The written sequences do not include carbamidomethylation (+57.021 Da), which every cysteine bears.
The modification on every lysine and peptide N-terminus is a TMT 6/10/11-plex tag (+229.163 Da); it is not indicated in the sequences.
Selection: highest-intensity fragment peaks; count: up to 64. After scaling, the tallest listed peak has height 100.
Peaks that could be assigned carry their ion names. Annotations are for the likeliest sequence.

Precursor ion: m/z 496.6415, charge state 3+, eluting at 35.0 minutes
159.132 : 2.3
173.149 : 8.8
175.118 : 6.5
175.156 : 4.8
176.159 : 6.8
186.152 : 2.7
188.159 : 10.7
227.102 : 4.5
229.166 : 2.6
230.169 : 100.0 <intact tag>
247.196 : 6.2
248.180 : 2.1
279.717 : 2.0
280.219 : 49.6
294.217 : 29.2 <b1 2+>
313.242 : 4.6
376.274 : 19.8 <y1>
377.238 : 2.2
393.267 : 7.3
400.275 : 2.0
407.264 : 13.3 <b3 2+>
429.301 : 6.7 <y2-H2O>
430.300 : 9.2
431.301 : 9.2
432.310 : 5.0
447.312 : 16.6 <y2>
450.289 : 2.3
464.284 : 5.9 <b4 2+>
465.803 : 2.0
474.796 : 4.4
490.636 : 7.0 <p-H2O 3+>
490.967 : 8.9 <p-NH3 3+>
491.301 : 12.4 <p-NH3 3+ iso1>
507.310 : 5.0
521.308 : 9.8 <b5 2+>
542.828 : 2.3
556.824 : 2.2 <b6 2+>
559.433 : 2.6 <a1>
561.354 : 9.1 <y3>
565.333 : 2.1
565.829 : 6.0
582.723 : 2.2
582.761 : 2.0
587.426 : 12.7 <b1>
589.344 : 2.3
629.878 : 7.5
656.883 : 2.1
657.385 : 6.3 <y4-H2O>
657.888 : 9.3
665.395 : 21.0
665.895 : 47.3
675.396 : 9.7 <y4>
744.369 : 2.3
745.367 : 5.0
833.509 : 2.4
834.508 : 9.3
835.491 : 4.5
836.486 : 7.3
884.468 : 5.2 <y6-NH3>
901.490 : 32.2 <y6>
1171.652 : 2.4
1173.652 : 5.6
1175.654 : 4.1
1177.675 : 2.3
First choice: KPENNAK
P(correct): 99%
PTMs: only the fixed ones
Molecular formula: C57[13C]12H117N14[15N]3O18
Theoretical neutral mass: 1486.9076 Da
Precursor error: -3.3 ppm
Bonds covered: 5 of 6
Taxon: Mus musculus
Observed mass: 1486.903 Da

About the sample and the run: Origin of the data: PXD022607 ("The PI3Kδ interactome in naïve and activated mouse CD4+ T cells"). organism=Mus musculus. Experimental condition: material: CD4+ T cell blasts; extract: streptavidin affinity purification; mixed: p110δ-AviTag vs control pull-down, unstimulated vs TCR-stimulated. Digestion: trypsin. Spectra were acquired by HCD fragmentation; the instrument was Q Exactive Plus.